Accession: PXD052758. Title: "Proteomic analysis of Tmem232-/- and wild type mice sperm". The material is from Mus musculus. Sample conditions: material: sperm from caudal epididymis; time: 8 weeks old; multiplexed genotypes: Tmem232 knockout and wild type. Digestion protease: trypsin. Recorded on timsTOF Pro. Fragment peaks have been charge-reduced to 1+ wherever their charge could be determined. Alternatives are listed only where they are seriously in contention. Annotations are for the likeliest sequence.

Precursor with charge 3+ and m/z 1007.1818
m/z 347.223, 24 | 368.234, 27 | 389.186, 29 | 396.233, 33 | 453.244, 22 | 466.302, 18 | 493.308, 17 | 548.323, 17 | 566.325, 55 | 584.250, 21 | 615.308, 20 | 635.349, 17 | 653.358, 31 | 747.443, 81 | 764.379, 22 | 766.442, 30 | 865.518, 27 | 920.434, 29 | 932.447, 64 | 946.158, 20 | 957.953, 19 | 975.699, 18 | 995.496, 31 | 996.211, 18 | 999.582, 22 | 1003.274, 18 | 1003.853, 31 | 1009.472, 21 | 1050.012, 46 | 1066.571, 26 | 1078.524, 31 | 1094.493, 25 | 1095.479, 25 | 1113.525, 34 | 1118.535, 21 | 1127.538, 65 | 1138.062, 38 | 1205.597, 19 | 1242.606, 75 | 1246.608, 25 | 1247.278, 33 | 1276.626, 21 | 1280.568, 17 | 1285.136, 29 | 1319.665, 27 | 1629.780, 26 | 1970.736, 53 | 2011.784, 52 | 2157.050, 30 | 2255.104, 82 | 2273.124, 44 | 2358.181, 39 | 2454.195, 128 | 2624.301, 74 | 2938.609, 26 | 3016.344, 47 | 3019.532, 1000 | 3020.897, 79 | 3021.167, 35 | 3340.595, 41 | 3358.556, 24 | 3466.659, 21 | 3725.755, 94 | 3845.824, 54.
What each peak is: precursor (3019.53), y24 (2454.20), b24-H2O (2255.10), y7 (747.44), y26 (2624.30), y22(2+) (1127.54), b7 (566.33), b24 (2273.12), b8 (653.36), b9 (766.44), b10 (865.52), b18 (1629.78), b13 (1066.57), y3 (347.22), b6 (453.24), y22-H2O(2+) (1118.54), b26-NH3(2+) (1205.60), b7-H2O (548.32), b8-H2O (635.35)
ID: AGGPLGLSIVGGSDHSSHPFGVQDPGVFISK
Estimated confidence: high, 90%
Elemental formula: C135H207N37O42 | Theoretical neutral mass: 3018.5199 Da | Precursor mass error: +1.2 ppm | Matched intensity: 54% | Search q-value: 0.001 | From protein: Protein scribble homolog (Scrib, Q80U72) | Organism: Mus musculus | Residues the ladder does not order: A1-L5, G11-S13, D14-H18, P19-D24, P25-F28, I29-K31